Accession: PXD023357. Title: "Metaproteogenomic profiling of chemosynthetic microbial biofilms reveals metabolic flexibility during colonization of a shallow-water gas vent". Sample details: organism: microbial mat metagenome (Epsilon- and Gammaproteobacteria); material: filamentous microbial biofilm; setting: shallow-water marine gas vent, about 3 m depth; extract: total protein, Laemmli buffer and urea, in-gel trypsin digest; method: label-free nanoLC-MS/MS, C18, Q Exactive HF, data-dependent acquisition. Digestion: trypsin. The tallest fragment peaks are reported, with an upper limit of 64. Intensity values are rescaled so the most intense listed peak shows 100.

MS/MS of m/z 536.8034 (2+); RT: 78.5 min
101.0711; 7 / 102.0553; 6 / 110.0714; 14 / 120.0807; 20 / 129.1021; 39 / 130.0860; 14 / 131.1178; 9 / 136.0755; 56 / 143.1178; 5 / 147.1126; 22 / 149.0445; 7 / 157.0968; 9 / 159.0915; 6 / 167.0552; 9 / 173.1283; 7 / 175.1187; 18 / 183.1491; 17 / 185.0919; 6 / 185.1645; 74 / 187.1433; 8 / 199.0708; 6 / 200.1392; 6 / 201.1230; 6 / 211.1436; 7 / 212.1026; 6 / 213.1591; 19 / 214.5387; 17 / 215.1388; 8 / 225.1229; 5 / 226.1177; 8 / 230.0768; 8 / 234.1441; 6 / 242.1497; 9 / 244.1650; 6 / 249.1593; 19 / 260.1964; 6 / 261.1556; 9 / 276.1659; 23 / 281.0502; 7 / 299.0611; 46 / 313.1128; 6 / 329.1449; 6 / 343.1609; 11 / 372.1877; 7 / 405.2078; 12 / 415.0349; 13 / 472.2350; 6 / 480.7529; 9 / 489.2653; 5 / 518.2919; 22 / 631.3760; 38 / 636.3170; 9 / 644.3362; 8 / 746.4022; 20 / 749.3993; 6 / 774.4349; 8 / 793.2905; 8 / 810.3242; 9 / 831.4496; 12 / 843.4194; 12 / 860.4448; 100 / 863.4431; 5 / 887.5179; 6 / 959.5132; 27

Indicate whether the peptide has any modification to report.
No, none.

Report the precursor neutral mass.
1071.592 Da, calculated as (m/z − 1.00728) × 2.

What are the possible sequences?
IVNDLIETR
Estimated probability: 99%

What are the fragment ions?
{"102.06": "E immonium", "175.12": "y1", "185.16": "a2", "213.16": "b2", "276.17": "y2", "329.14": "internal VND", "343.16": "internal NDL", "405.21": "y3", "518.29": "y4", "631.38": "y5", "746.40": "y6", "843.42": "y7-NH3", "860.44": "y7", "959.51": "y8"}

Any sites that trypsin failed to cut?
None were missed.

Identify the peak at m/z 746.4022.
Assignment for m/z 746.4022: y6, i.e. the last 6 residues (DLIETR), charge 1+.

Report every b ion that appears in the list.
b2.

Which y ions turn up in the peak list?
y1, y2, y3, y4, y5, y6, y7 and y8.